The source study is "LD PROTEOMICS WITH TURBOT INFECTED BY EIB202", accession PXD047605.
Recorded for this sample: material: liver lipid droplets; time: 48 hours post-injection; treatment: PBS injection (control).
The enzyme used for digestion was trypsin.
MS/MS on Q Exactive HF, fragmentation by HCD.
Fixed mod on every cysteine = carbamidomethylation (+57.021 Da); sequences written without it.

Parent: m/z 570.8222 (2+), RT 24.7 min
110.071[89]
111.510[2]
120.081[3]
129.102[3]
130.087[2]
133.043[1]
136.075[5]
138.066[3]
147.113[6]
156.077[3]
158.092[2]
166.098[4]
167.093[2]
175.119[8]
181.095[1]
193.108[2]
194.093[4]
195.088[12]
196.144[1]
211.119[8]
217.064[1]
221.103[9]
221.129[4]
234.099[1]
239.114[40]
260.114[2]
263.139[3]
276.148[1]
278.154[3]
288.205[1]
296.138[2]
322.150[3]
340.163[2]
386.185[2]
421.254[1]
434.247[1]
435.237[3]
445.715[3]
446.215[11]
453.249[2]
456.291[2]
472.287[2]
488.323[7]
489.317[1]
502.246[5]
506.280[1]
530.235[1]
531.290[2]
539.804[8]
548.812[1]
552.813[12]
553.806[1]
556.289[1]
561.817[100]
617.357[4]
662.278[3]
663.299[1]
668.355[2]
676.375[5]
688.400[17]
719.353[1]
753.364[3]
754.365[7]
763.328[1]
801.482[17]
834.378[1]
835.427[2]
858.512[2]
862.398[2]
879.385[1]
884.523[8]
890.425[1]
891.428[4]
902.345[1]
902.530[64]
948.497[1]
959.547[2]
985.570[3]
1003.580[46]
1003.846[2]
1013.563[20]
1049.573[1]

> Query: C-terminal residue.
Arginine (R).

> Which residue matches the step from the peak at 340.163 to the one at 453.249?
The spacing comes out at 113.086. That corresponds to leucine or isoleucine (L/I), residue mass 113.084.

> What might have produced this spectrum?
HTTIAESLLR, firm

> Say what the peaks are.
175.119 is y1, 288.205 is y2, 488.323 is y4, 617.357 is y5, 688.400 is y6, 801.482 is y7, 902.530 is y8, 1003.580 is y9, 239.114 is b2, 340.163 is b3, 453.249 is b4, 158.092 is y1-NH3, 884.523 is y8-H2O, 985.570 is y9-H2O, 221.103 is b2-H2O, 322.150 is b3-H2O, 435.237 is b4-H2O, 506.280 is b5-H2O, 835.427 is b8-H2O, 211.119 is a2, 561.817 is prec-H2O++, 110.071 is immonium H
Another precursor seems to contribute: AVLHPTGPLYCPEEK [z=3] - 147.113 is y1, 421.254 is b4, 662.278 is y5, 676.375 is b7, 1049.573 is b10